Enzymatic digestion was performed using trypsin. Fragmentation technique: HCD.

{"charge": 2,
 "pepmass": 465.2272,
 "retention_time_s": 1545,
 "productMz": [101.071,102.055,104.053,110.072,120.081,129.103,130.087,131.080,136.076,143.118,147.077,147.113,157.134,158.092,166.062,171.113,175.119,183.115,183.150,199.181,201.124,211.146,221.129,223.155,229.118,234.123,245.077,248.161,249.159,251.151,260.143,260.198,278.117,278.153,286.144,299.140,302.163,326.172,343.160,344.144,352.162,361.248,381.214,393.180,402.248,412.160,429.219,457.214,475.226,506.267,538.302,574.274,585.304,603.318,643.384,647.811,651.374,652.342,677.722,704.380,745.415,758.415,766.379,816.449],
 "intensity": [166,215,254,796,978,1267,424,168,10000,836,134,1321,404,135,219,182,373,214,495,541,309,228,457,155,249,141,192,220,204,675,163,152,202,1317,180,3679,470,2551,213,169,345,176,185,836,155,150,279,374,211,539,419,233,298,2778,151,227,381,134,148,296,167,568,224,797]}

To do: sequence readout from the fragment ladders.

The precursor has m/z 465.2272 and charge 2+, which gives a neutral mass of 928.440 Da.

In the y series, reading runs from the C-terminus and begins at water plus a proton (19.018):
y1 147.113: +128.095 = K
y2 278.153: +131.040 = M
y3 393.180: +115.027 = D
y4 506.267: +113.087 = L/I
y5 603.318: +97.051 = P
y6 766.379: +163.061 = Y
Difference between MH+ and the last y ion: 163.07 = Y

The peptide that matches is YYPLDMK, with a calculated mass of 928.436 Da. These steps cannot tell L from I.

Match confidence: very high
Fragment assignments: imm M (104.053); y1-H2O (129.103); y1-NH3 (130.087); imm Y (136.076); y1 (147.113); internal-PL-CO (183.150); internal-LD-CO (201.124); internal-PL (211.146); internal-LD (229.118); y2-H2O (260.143); y2 (278.153); a2 (299.140); y5²⁺ (302.163); internal-PLD (326.172); y3 (393.180); internal-PLDM (457.214); y4 (506.267); y5-H2O (585.304); y5 (603.318); y6 (766.379)